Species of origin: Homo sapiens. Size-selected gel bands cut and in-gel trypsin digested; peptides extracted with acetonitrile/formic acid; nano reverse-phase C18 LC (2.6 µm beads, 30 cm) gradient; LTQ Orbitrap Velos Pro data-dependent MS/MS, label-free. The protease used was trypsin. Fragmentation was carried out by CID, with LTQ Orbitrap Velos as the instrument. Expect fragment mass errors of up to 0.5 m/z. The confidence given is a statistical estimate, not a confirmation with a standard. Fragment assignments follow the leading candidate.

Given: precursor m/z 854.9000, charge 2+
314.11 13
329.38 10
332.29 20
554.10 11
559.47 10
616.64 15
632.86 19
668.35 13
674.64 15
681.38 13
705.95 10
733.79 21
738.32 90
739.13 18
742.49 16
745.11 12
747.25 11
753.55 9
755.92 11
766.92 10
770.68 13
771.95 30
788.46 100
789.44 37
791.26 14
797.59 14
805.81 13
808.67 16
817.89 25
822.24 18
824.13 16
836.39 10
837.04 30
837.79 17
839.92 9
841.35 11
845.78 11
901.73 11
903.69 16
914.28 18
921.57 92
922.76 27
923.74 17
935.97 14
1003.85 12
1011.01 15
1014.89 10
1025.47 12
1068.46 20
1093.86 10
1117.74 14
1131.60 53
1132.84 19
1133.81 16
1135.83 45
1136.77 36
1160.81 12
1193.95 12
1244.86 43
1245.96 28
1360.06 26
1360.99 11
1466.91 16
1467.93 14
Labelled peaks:
y7+	788.46
y8+	901.73
y10+	1135.83
y13+	1466.91
b7+	808.67
b8+	921.57
b10+	1131.60
b11+	1244.86
b13++	738.32
y3-H2O+	332.29
y10-H2O+	1117.74
b8-H2O+	903.69
y7+ 13C	789.44
b8+ 13C	922.76
y10+ 13C	1136.77
b11+ 13C	1245.96
y13+ 13C	1467.93
Peptide candidates: {"IEDSEPHIPLIDDTD": 0.99}
PTMs: none
Molecular formula: C73H113N17O30
Monoisotopic mass: 1707.7839 Da
Mass error: +0.9 ppm
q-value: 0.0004
From protein: Plasma membrane calcium-transporting ATPase 1 (ATP2B1, P20020)
Protein positions: 1152-1166
Order not shown by the fragments: I1-E2, D3-E5, P6-H7, P9-L10, T14-D15